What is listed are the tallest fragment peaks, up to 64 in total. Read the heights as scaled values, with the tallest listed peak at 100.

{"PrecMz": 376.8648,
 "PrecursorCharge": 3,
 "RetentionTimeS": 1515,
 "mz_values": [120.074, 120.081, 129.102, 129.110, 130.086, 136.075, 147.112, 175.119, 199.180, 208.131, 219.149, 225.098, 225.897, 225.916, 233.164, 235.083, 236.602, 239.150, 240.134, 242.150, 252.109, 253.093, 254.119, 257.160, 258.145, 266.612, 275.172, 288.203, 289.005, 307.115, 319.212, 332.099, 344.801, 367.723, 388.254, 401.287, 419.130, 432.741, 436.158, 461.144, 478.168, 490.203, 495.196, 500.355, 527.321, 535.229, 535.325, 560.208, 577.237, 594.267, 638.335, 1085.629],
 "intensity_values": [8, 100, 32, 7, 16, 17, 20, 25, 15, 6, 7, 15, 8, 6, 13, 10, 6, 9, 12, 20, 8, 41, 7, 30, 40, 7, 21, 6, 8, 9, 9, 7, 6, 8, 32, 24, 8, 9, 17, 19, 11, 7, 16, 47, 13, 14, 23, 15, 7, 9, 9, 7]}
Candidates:
#1 NNHEVFIQK - 0.95
Molecular formula: C50H77N15O15
Monoisotopic mass: 1127.5724 Da
Error: +0.2 ppm
Matched intensity: 42%
Cleavages seen: 5 of 8
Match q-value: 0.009
Neutral mass: 1127.573 Da
Interpreted peaks: y1 at 147.11, y2 at 275.17, y3 at 388.25, y4 at 535.33, b4 at 495.20, b5 at 594.27, y1-H2O at 129.10, y1-NH3 at 130.09, y2-H2O at 257.16, y2-NH3 at 258.15, b4-NH3 at 478.17, b5-NH3 at 577.24, immonium F at 120.08

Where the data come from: The digest was prepared with trypsin. The instrument in this experiment was Q Exactive HF; ions were fragmented by HCD.